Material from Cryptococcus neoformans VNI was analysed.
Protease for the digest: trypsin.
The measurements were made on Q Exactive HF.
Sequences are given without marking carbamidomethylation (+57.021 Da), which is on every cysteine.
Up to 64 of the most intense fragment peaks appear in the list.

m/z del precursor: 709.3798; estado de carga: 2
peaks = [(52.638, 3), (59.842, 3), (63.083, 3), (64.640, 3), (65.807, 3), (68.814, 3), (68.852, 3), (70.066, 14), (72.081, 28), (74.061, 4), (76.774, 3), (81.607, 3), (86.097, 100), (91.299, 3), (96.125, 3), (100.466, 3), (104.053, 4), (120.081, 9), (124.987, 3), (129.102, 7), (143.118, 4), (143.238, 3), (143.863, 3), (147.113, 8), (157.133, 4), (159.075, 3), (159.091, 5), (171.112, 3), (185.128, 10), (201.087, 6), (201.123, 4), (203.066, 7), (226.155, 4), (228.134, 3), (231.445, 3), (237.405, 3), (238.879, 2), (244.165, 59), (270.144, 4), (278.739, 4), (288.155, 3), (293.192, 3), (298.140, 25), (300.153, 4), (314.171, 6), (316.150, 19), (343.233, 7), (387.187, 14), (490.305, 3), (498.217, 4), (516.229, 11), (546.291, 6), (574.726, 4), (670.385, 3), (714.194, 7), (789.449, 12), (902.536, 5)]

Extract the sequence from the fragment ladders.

The precursor at m/z 709.3798 with charge 2+ has a neutral mass of 1416.745 Da.

The y ladder begins at 19.018 (water plus a proton) and is read from the C-terminus:
y1 147.113: +128.095 = K
y2 244.165: +97.052 = P
y3 343.233: +99.068 = V
y4 490.305: +147.072 = F
y? 789.449: +299.144 = a mass that would fit L/I + W
y? 902.536: +113.087 = L/I
Delta mass, final y ion to intact peptide (MH+): 515.22 = a stretch of undetermined residues

b series | from N-terminus | start H+ (1.007):
b2 203.066: +202.059 = a mass that would fit A + M, or D + S
b3 316.150: +113.084 = L/I
b4 387.187: +71.037 = A
b5 516.229: +129.042 = E

Putting the steps together: [gap 202.059]LAEL[gap 299.144]FVPK. This is not a full sequence. Read L as L or I.

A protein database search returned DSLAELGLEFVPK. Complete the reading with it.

202.059 = DS (calculated 202.059)
299.144 = GLE (calculated 299.148)
The peptide's calculated mass is 1416.750 Da.

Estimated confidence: 99%
Annotation: y1 (147.11), y2 (244.17), y3 (343.23), y4 (490.31), y7 (789.45), y8 (902.54), b2 (203.07), b3 (316.15), b4 (387.19), b5 (516.23), y1-H2O (129.10), y2-H2O (226.16), b3-H2O (298.14), b5-H2O (498.22), a3 (288.16), int LG-CO (143.12), int LA-CO (157.13), int LG (171.11), int LA (185.13), int AE (201.09), int SL (201.12), int ELG (300.15), int LAE (314.17), P immonium (70.07), V immonium (72.08), L/I immonium (86.10), F immonium (120.08)